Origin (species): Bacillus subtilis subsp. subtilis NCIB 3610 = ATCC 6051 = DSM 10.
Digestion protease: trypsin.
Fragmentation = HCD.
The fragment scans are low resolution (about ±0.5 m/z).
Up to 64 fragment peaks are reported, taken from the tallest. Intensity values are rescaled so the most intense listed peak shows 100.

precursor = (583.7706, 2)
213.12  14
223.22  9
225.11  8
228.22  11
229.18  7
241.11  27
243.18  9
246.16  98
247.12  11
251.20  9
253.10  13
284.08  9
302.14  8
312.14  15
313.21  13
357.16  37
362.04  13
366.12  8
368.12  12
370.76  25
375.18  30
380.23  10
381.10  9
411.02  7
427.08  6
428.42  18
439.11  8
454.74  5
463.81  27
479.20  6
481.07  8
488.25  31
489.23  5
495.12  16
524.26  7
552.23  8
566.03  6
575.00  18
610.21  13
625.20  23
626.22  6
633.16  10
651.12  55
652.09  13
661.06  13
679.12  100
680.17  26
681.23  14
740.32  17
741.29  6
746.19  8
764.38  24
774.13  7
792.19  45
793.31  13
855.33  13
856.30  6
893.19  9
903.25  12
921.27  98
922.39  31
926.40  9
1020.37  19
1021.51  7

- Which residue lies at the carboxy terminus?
  Lysine (K)

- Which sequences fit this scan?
  [-17.0265]-QEADDHIEVK
Assignment confidence: 0.99

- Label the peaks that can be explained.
  b2 (241.11), y2 (246.16), a3 (284.08), b3 (312.14), y3-H2O (357.16), y6²⁺ (370.76), y3 (375.18), b4 (427.08), y7²⁺ (428.42), y8-H2O²⁺ (454.74), y8²⁺ (463.81), y4 (488.25), y4 iso1 (489.23), precursor-H2O²⁺ (575.00), y5 (625.20), y5 iso1 (626.22), b6-H2O (661.06), b6 (679.12), b6 iso1 (680.17), y6 (740.32), y6 iso1 (741.29), b7-H2O (774.13), b7 (792.19), b7 iso1 (793.31), y7 (855.33), y7 iso1 (856.30), b8-H2O (903.25), b8 (921.27), b8 iso1 (922.39), y8 (926.40), b9 (1020.37), b9 iso1 (1021.51)

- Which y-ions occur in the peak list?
  y2, y3, y4, y5, y6, y7 and y8.

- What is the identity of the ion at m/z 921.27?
  m/z 921.27 represents b8, namely the first 8 residues (QEADDHIE), charge 1+.